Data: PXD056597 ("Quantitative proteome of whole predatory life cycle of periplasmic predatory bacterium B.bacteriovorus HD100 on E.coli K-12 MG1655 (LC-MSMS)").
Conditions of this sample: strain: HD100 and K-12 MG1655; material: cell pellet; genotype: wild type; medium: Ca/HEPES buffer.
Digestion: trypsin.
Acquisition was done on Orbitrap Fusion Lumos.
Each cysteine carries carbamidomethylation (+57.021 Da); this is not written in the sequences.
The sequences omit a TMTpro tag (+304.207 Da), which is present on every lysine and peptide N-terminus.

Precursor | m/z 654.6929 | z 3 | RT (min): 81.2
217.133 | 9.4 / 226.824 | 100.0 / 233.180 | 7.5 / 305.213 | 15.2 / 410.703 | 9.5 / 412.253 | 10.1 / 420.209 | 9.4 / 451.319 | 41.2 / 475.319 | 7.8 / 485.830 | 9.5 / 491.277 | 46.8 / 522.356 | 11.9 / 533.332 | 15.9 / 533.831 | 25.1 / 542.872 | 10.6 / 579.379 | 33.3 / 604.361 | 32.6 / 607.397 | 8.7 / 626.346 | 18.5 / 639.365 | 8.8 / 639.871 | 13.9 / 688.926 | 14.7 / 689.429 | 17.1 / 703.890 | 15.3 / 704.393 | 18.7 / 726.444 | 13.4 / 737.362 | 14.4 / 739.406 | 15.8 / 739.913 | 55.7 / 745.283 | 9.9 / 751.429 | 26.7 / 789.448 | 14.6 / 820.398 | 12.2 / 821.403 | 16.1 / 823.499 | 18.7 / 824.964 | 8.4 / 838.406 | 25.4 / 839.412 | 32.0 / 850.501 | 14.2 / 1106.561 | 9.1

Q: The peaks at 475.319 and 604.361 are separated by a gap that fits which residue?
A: For a gap of 129.042, the match is glutamate (E), with residue mass 129.043.

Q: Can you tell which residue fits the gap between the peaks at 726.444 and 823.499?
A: Gap: 97.055 | Match: proline (P) | Residue mass: 97.053

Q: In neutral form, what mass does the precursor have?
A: 1961.057 Da, found by subtracting 1.00728 from the m/z and multiplying the difference by 3.

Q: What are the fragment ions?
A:
451.319  y1
522.356  y2
579.379  y3
726.444  y4
823.499  y5
412.253  y5 2+
475.319  b2
604.361  b3
751.429  b4
850.501  b5
305.213  whole tag

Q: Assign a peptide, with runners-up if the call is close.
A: GIEFVCEPFGAK
Conf.: 99%
Lower-ranked matches: none close

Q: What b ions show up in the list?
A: b2, b3, b4 and b5.

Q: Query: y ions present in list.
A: y1, y2, y3, y4 and y5.

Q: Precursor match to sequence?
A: From the calculated m/z, 654.6932, an error of -0.5 ppm follows.

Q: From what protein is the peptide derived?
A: GDP-perosamine synthase (Bd1679, Q6MMF4), residues 298 to 309.